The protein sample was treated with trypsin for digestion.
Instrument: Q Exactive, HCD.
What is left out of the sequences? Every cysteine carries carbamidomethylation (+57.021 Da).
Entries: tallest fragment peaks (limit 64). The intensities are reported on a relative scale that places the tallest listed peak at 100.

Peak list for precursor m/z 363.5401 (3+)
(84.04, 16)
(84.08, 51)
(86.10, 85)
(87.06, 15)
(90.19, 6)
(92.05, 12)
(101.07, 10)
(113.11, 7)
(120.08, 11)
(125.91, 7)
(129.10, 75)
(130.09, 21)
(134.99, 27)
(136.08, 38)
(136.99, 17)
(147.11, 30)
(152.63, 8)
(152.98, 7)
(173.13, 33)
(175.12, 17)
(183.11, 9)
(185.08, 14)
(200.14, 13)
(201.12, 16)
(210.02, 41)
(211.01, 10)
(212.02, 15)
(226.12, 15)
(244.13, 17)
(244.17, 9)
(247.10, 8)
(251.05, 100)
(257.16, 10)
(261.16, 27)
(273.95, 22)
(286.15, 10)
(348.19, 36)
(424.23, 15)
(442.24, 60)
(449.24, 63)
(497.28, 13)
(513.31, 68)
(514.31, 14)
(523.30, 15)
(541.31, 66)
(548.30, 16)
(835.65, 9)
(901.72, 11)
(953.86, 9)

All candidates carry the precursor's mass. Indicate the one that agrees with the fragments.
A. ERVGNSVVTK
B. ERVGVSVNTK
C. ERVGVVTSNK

C, sequence ERVGVVTSNK.

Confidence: 0.99
Fragment assignments: 84.04 immonium E-H2O, 84.08 immonium K-NH3, 87.06 immonium N, 129.10 y1-H2O, 130.09 y1-NH3, 147.11 y1, 244.13 y2-NH3, 261.16 y2, 286.15 b2, 348.19 y3, 424.23 b4-H2O, 442.24 b4, 449.24 y4, 513.31 a5, 523.30 b5-H2O, 541.31 b5, 548.30 y5